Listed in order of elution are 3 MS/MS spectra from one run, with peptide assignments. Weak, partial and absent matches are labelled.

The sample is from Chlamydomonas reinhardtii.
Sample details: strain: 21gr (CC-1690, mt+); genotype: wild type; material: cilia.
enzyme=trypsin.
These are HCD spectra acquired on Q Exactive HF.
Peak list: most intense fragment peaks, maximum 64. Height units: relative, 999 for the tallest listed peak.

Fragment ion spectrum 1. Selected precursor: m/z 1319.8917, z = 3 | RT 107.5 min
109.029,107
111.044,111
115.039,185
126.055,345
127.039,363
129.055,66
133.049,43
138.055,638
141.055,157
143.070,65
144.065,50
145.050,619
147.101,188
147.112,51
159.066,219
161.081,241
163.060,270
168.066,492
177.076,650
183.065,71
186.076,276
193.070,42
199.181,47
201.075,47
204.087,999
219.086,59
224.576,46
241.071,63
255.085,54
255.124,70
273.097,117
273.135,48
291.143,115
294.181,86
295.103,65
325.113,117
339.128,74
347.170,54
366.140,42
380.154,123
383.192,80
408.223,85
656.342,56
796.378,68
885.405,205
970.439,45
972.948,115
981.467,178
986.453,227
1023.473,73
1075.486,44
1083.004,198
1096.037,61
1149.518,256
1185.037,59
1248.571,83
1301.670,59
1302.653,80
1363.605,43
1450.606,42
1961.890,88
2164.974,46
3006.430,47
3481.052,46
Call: LLGNNSDVYTGGDTFNFK, glycosylated (about 1996 Da of glycan, composition uncertain), probable, 90%
Annotation: HexNAc fragment = 138.055 | HexNAc fragment = 144.065 | y1 = 147.112 | HexNAc-2H2O = 168.066 | HexNAc-H2O = 186.076 | a2 = 199.181 | HexNAc = 204.087 | y2 = 294.181 | HexHexNAc = 366.140 | y3 = 408.223 | y5 = 656.342 | b8-17 = 796.378 | y8 = 885.405 | Y0^2 = 981.467 | y9 = 986.453 | Y1^2 = 1083.004 | y10 = 1149.518 | y12 = 1363.605

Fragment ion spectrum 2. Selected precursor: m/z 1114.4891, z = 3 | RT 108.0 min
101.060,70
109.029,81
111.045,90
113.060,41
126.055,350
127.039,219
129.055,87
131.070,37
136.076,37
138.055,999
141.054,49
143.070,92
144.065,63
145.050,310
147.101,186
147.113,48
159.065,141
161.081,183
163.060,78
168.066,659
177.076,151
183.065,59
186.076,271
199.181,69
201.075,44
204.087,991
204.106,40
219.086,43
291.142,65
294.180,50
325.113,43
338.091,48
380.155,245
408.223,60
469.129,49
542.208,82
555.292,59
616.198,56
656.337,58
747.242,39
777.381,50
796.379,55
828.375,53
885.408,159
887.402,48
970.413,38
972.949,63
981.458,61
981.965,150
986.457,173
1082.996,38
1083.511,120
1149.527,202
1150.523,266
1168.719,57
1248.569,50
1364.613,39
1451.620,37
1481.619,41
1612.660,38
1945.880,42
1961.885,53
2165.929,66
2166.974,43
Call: LLGNTTDVYASGDTFNFK carrying about 1379 Da of N-glycan of unsettled composition, probable, 90%
Annotation: immonium Y = 136.076 | HexNAc fragment = 138.055 | HexNAc fragment = 144.065 | y1 = 147.113 | HexNAc-2H2O = 168.066 | HexNAc-H2O = 186.076 | a2 = 199.181 | HexNAc = 204.087 | y2 = 294.180 | y3 = 408.223 | y4 = 555.292 | y5 = 656.337 | y7 = 828.375 | Y0^2 = 981.965 | y9 = 986.457 | Y1^2 = 1083.511 | y10 = 1149.527 | y10 isotope = 1150.523 | y11 = 1248.569

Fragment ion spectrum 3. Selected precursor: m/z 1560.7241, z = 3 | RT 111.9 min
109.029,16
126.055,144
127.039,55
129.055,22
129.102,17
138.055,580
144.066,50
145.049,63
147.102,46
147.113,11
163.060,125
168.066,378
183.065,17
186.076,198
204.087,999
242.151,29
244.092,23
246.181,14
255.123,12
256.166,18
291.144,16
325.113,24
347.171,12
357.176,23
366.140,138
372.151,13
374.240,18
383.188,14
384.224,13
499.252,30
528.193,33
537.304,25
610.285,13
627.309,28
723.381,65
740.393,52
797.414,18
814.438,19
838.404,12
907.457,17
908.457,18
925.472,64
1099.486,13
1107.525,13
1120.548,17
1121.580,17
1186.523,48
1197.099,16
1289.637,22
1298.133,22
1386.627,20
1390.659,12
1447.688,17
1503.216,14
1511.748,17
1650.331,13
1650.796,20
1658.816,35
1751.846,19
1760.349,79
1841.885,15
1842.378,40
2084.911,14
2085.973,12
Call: unknown